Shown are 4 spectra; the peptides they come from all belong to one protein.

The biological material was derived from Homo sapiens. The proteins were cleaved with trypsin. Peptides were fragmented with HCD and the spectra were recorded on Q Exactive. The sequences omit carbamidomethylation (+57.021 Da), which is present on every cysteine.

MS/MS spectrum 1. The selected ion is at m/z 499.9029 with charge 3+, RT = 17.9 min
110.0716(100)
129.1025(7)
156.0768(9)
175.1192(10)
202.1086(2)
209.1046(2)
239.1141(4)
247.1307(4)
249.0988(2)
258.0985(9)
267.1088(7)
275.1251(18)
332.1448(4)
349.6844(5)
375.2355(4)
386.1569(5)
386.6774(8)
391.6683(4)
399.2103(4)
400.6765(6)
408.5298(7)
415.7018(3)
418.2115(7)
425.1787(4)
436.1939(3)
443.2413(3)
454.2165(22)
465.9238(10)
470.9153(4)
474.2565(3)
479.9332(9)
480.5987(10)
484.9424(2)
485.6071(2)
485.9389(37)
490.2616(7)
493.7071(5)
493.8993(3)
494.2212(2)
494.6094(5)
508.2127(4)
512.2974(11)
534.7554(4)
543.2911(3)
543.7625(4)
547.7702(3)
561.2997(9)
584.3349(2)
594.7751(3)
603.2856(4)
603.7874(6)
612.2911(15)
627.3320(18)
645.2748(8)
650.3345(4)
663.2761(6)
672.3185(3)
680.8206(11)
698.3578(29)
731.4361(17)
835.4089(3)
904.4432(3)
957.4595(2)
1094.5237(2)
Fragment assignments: 110.07 [imm H], 156.08 [y1], 209.10 [int HA], 239.11 [int TH], 247.13 [a2], 249.10 [int HE-H2O], 267.11 [int HE], 275.13 [b2], 332.14 [b6^2+], 349.68 [y6^2+], 386.16 [b3-H2O], 391.67 [b7-H2O^2+], 399.21 [y3], 400.68 [b7^2+], 408.53 [y11^3+], 418.21 [y7^2+], 425.18 [int HEAS], 436.19 [b8^2+], 454.22 [y12^3+], 493.71 [b9^2+], 493.90 [precursor-H2O^3+], 512.30 [y4], 547.77 [y10^2+], 603.29 [y11-H2O^2+], 603.79 [y11-H2O^2+ isotope], 612.29 [y11^2+], 645.27 [b6-H2O], 680.82 [y12^2+], 698.36 [y6], 835.41 [y7], 1094.52 [y10]
Matches:
#1 HHEASTHADISRH, almost certain

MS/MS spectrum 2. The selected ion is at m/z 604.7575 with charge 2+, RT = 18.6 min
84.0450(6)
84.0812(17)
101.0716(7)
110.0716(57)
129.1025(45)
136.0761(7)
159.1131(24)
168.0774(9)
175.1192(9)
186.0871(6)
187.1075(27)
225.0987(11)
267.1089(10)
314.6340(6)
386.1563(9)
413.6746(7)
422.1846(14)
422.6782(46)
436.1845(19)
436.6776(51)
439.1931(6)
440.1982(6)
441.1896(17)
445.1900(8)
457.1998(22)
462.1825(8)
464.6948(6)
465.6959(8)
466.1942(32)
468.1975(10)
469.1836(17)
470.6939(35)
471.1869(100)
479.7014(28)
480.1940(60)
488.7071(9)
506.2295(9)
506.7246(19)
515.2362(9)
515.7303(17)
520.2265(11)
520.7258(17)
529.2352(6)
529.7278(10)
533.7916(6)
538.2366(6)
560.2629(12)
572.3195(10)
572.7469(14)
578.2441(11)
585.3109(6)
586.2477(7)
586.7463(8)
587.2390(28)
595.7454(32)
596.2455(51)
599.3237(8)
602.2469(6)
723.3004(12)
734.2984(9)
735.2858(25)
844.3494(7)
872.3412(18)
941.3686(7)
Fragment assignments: 84.05 [imm E-H2O], 101.07 [a1], 110.07 [imm H], 136.08 [imm Y], 159.11 [int SV-CO], 168.08 [b2-H2O], 186.09 [b2], 187.11 [int SV], 225.10 [int HS], 267.11 [int HE], 436.18 [b7-H2O^2+], 436.68 [b7-NH3^2+], 439.19 [y4-H2O], 445.19 [b7^2+], 457.20 [y4], 468.20 [b4-H2O], 469.18 [b4-NH3], 479.70 [b8-H2O^2+], 480.19 [b8-NH3^2+], 488.71 [b8^2+], 529.24 [b9-H2O^2+], 529.73 [b9-NH3^2+], 538.24 [b9^2+], 586.25 [y5], 595.75 [precursor-H2O^2+], 596.25 [precursor-NH3^2+], 723.30 [y6], 734.30 [b6-H2O], 735.29 [b6-NH3], 872.34 [b7-NH3]
Matches:
#1 QGYHHEHSVD, almost certain

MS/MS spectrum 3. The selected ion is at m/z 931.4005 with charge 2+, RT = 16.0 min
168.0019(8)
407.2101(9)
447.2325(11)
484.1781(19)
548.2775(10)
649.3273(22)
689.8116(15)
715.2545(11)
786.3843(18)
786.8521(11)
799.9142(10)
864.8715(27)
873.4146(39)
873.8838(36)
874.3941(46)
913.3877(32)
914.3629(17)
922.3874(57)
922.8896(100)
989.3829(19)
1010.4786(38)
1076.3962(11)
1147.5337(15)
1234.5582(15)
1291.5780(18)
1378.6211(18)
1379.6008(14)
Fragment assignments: 447.23 [y4], 484.18 [b5], 548.28 [y5], 649.33 [y6], 689.81 [y13^2+], 715.25 [b8], 786.38 [y7], 786.85 [y15^2+], 864.87 [y17-H2O^2+], 873.41 [y8], 873.88 [y17^2+], 922.39 [precursor-H2O^2+], 922.89 [precursor-NH3^2+], 989.38 [b10], 1010.48 [y9], 1076.40 [b11], 1147.53 [y10], 1234.56 [y11], 1291.58 [y12], 1378.62 [y13]
Matches:
#1 DSSGHSGSHHSHTTSQGR, almost certain

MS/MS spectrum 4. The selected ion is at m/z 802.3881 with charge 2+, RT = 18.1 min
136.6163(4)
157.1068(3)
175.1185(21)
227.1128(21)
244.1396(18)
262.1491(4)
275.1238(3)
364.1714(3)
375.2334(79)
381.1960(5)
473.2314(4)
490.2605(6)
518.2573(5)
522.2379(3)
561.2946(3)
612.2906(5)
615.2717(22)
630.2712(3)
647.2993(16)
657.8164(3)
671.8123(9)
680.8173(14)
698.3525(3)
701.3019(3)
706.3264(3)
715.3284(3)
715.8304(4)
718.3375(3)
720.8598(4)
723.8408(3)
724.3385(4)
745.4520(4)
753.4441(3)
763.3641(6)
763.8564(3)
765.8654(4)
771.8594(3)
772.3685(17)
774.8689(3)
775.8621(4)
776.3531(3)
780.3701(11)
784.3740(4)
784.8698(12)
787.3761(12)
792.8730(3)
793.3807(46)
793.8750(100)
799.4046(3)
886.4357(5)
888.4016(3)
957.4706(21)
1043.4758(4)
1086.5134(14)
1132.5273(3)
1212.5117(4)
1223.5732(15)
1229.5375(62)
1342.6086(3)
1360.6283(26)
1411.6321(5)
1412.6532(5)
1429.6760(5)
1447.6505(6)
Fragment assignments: 157.11 [y1-H2O], 175.12 [y1], 227.11 [b2-NH3], 244.14 [b2], 262.15 [y2], 275.12 [int HH], 364.17 [b3-NH3], 375.23 [y3], 381.20 [b3], 473.23 [y4-NH3], 490.26 [y4], 518.26 [b4], 522.24 [b9^2+], 561.29 [y5], 612.29 [y11^2+], 615.27 [b11^2+], 630.27 [b5-NH3], 647.30 [b5], 671.81 [b12^2+], 680.82 [y12^2+], 698.35 [y6], 701.30 [b6-NH3], 706.33 [b13-H2O^2+], 715.33 [b13^2+], 715.83 [b13^2+ isotope], 718.34 [b6], 793.38 [precursor-H2O^2+], 793.88 [precursor-NH3^2+], 799.40 [y7], 886.44 [y8], 888.40 [b8-H2O], 957.47 [y9], 1043.48 [b9], 1086.51 [y10], 1212.51 [b11-NH3], 1223.57 [y11], 1229.54 [b11], 1342.61 [b12], 1360.63 [y12], 1411.63 [b13-H2O]
Matches:
#1 SRHHEASTHADISR, almost certain

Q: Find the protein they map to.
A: Filaggrin (FLG, P20930).